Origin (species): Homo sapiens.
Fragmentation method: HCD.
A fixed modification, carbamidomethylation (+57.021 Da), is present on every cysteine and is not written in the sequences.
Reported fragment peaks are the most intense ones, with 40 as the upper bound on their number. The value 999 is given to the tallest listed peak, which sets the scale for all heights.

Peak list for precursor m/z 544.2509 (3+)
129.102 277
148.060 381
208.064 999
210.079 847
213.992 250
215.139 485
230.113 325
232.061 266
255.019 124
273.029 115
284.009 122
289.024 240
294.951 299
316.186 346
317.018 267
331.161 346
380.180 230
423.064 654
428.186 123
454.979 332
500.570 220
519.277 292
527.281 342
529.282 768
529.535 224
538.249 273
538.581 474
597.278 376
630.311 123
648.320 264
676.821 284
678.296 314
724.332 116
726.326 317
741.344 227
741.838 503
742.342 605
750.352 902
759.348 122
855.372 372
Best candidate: MPRPDEEQEKDKE - confident, 99%
Chemical formula: C66H107N19O27S; Calculated monoisotopic mass: 1629.7305 Da; Protein match: G-patch domain and KOW motifs-containing protein (GPKOW, Q92917); Organism: Homo sapiens; Observed mass: 1629.731 Da
Peak annotations:
129.102 277 unknown
148.060 381 y1
208.064 999 unknown
210.079 847 unknown
213.992 250 unknown
215.139 485 unknown
230.113 325 unknown
232.061 266 unknown
255.019 124 unknown
273.029 115 unknown
284.009 122 unknown
289.024 240 unknown
294.951 299 unknown
316.186 346 unknown
317.018 267 unknown
331.161 346 unknown
380.180 230 y6-NH3++
423.064 654 unknown
428.186 123 b7++
454.979 332 unknown
500.570 220 y12+++
519.277 292 y4
527.281 342 unknown
529.282 768 unknown
529.535 224 unknown
538.249 273 prec-H2O+++
538.581 474 prec-NH3+++
597.278 376 b5
630.311 123 y5-H2O
648.320 264 y5
676.821 284 unknown
678.296 314 b11++
724.332 116 unknown
726.326 317 b6
741.344 227 y12-H2O++
741.838 503 y12-NH3++
742.342 605 b12++
750.352 902 y12++
759.348 122 y6-NH3
855.372 372 b7